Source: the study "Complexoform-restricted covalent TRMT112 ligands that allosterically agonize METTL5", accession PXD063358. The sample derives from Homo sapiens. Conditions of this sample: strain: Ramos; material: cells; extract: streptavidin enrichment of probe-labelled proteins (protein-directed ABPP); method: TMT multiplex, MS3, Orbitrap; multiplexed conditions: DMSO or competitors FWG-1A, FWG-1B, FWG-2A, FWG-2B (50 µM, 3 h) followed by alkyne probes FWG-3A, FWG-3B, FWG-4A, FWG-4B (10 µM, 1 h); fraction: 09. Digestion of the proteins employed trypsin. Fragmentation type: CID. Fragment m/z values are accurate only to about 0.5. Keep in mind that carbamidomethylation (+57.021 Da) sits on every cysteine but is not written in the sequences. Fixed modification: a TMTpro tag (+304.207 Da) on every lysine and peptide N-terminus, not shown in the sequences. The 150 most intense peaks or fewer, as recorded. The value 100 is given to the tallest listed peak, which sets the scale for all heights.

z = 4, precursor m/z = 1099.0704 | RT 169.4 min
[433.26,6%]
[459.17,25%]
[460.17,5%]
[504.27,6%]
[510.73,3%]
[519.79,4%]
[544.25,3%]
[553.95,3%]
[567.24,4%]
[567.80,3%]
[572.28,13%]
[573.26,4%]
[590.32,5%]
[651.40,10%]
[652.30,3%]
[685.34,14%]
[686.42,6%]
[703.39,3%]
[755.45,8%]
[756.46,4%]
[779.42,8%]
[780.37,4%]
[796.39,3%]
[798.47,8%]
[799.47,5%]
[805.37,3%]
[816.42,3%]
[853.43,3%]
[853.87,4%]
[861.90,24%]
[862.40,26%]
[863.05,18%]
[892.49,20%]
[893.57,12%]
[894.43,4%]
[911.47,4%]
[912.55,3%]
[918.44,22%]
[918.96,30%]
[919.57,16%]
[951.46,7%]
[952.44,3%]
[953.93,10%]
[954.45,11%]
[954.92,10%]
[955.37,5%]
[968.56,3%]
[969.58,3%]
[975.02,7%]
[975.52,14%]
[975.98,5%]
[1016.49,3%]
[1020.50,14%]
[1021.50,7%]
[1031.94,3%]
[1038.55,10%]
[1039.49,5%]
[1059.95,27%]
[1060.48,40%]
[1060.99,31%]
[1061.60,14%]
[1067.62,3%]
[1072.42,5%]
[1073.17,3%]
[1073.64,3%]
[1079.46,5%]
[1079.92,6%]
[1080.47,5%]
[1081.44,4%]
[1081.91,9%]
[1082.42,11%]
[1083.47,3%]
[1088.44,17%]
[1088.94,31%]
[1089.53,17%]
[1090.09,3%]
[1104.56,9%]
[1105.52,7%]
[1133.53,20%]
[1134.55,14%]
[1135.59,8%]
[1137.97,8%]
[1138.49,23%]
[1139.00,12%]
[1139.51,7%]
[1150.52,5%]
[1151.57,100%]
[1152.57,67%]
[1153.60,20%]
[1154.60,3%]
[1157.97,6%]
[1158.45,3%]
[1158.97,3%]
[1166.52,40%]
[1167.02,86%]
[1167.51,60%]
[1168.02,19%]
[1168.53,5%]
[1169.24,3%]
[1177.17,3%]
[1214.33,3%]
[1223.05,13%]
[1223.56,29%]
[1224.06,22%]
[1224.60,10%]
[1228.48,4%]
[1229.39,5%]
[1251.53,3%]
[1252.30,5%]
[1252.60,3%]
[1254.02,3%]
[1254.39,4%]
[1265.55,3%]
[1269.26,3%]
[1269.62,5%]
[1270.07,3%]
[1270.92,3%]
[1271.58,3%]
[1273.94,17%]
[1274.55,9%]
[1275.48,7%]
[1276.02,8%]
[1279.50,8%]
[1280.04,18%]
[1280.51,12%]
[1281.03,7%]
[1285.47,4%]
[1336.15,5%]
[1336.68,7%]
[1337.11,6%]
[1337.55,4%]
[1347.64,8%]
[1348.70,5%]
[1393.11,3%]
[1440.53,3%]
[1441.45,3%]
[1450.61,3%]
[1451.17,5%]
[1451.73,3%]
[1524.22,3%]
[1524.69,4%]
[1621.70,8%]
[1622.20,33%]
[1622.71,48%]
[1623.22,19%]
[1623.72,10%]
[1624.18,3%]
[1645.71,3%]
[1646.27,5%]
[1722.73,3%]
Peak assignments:
- 755.45: y6
- 892.49: y7
- 1104.56: y9
- 1251.53: y10
- 1451.73: y12
- 953.93: y16++
- 1060.48: y18++
- 1088.94: y19++
- 1167.02: y21++
- 1223.56: y22++
- 1280.04: y23++
- 1622.20: y29++
- 1081.91: y29+++
- 433.26: b1
- 651.40: b3
- 779.42: b4
- 951.46: b6
- 1038.55: b7
- 1151.57: b8
- 1020.50: b7-H2O
- 1133.53: b8-H2O
- 1137.97: y20++ or b19++
- 652.30: b3 iso1
- 756.46: y6 iso1
- 780.37: b4 iso1
- 893.57: y7 iso1
- 952.44: b6 iso1
- 1039.49: b7 iso1
- 1105.52: y9 iso1
- 1134.55: b8-H2O iso1
- 1152.57: b8 iso1
Hits:
  QAFQGDSIPVFDLLILGVGPDGHTCSLFPDHPLLQER [0.99]
PTMs: only the fixed ones
Molecular formula: C193[13C]7H307N49[15N]2O58S
Species: Homo sapiens